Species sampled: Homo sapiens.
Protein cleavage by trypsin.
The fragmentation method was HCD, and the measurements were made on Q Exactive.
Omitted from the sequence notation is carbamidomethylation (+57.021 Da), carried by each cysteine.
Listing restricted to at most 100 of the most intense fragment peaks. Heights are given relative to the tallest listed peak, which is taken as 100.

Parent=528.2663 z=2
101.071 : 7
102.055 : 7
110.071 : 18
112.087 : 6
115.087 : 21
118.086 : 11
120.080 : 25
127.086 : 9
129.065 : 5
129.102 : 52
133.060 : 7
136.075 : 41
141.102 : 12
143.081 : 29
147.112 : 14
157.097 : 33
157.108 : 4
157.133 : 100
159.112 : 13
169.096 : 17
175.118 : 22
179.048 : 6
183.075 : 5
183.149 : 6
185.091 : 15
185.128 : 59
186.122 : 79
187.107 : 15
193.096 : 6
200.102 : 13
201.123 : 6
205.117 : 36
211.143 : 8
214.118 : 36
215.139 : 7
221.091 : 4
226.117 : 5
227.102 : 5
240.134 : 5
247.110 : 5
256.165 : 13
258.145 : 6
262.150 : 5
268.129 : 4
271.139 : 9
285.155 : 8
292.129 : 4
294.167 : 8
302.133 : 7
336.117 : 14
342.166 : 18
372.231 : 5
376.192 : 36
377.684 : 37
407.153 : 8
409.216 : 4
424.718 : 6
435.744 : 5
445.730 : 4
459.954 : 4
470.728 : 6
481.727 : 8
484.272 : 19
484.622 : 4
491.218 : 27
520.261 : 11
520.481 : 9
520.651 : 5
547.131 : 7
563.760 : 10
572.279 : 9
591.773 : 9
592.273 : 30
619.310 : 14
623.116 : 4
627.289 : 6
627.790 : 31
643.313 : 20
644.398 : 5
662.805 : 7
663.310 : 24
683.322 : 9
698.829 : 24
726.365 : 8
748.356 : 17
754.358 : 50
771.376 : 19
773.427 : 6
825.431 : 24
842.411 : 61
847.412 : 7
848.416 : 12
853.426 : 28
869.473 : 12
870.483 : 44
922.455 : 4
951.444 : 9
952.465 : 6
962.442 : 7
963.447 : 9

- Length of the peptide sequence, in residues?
  Length: 9 residues.

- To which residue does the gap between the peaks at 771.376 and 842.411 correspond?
  Subtraction gives 71.035, which matches the residue mass of alanine (A) (71.037).

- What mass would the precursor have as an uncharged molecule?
  1054.518 Da, the result of (m/z minus 1.00728) times 2.

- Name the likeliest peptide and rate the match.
  NVAQAYYAR, 99%

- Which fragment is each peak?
  101.071: immonium Q; 112.087: immonium R-17; 136.075: immonium Y; 157.108: y_1-18; 175.118: y_1; 186.122: a_2; 214.118: b_2; 268.129: b_3-17; 271.139: int. AQA; 285.155: b_3; 377.684: y_6-17^2; 409.216: y_3; 572.279: y_4; 643.313: y_5; 754.358: y_6-17; 771.376: y_6; 842.411: y_7

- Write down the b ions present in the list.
  b2 and b3.